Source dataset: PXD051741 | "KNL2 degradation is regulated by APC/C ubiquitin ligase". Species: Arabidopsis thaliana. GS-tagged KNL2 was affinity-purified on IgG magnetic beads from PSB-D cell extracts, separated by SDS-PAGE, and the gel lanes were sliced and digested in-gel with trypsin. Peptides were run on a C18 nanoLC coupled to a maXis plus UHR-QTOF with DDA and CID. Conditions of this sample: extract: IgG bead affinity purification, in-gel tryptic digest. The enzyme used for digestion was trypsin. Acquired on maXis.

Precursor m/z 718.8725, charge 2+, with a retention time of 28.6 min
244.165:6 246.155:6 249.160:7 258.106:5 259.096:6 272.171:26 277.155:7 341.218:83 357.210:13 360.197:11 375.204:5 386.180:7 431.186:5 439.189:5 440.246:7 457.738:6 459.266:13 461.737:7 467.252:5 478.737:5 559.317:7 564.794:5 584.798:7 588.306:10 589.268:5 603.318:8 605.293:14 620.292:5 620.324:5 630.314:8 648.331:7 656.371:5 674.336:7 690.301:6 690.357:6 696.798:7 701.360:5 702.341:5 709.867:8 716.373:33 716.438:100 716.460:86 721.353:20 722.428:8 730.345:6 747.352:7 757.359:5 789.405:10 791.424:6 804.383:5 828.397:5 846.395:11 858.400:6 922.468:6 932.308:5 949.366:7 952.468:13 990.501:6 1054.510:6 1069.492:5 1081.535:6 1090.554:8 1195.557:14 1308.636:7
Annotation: 246.155: y_2; 605.293: y_5; 789.405: y_7; 952.468: y_8; 1195.557: y_10; 1308.636: y_11; 357.210: b_3; 648.331: b_5; 589.268: y_10-H2O++; 467.252: b_4-H2O; 630.314: b_5-H2O; 701.360: b_6-H2O; 702.341: b_6-NH3; 709.867: parent-H2O++
ID: KLDQYALETEAR
Confidence in the match: 99%
Other contenders: n/a
Modified residues: none
Precursor error: -0.2 ppm
Matched intensity: 16%
Backbone bonds with an ion: 7 of 11
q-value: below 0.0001